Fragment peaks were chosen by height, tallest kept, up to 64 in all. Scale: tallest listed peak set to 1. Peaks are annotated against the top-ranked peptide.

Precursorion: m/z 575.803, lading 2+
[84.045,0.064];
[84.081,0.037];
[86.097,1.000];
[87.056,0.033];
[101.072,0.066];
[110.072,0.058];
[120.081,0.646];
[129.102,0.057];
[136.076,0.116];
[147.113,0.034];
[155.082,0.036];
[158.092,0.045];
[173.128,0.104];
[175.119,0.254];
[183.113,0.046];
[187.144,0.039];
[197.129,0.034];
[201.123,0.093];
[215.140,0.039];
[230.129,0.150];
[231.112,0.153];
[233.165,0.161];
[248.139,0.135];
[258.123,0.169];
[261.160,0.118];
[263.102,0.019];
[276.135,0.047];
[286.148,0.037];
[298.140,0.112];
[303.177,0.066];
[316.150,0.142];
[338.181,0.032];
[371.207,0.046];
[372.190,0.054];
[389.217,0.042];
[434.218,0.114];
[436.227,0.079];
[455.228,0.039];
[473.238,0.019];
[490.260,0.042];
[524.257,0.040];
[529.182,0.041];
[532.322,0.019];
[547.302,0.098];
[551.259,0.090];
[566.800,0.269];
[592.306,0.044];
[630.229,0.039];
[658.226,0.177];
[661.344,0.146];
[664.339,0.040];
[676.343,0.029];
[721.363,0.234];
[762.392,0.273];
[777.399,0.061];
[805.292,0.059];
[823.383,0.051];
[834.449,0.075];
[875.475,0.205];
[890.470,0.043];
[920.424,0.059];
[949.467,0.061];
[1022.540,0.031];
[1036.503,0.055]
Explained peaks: 175.119 y1, 303.177 y2, 434.218 y3, 547.302 y4, 661.344 y5, 762.392 y6, 875.475 y7, 1022.540 y8, 276.135 b2, 389.217 b3, 158.092 y1-NH3, 286.148 y2-NH3, 258.123 b2-H2O, 371.207 b3-H2O, 372.190 b3-NH3, 473.238 b4-NH3, 101.072 a1, 248.139 a2, 566.800 parent-H2O++, 187.144 int. LT-CO, 197.129 int. LT-H2O, 215.140 int. LT, 233.165 int. FL-CO, 261.160 int. FL, 84.045 Imm-Q-NH3, 86.097 Imm-L/I, 87.056 Imm-N, 120.081 Imm-F
Rank 1: QFLTNLMQR (highly likely)
Mods: none | Calculated monoisotopic mass: 1149.5965 Da | Explained intensity: 62% | Cleavages seen: 8 of 8 | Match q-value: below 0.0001 | Observed mass: 1149.591 Da | Order taken from the database: none

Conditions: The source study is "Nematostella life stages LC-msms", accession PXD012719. Sample organism: Nematostella vectensis. Protein digestion was performed with trypsin. The instrument in this experiment was Q Exactive; ions were fragmented by HCD.